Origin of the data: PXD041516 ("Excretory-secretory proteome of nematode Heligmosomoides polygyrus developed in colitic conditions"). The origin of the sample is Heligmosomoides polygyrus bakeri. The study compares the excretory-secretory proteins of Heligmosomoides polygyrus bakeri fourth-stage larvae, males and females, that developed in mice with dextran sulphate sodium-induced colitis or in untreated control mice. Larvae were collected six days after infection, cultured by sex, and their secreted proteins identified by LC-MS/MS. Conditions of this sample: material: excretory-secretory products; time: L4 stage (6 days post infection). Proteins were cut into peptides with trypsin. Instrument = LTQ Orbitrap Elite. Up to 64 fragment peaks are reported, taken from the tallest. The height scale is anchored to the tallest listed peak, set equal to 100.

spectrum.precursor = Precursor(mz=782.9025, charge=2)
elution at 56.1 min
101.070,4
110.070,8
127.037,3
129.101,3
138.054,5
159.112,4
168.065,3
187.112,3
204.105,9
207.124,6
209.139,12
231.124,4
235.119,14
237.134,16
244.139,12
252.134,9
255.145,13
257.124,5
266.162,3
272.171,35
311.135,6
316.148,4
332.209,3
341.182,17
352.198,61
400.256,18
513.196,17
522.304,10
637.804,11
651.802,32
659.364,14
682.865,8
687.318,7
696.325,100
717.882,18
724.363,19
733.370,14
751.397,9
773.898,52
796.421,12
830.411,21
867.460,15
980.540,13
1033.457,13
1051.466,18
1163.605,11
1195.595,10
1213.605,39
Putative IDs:
  EAQQQLAHHGLPHV	0.99
PTMs: none; Molecular formula: C68H105N23O20; Mass error: -0.1 ppm; Matched intensity: 40%; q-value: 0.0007; Species: Heligmosomoides polygyrus; Precursor neutral mass: 1563.790 Da; Peptide ends: one end was not made by the enzyme; Order not shown by the fragments: E1-A2, G10-L11
Peak labels: 101.070: Q immonium; 110.070: H immonium; 237.134: y2-18; 255.145: y2; 311.135: b3-18; 352.198: y3; 522.304: y5; 659.364: y6; 682.865: y12^2; 724.363: b13^2; 773.898: precursor-18^2; 796.421: y7; 867.460: y8; 980.540: y9; 1195.595: b11-18; 1213.605: b11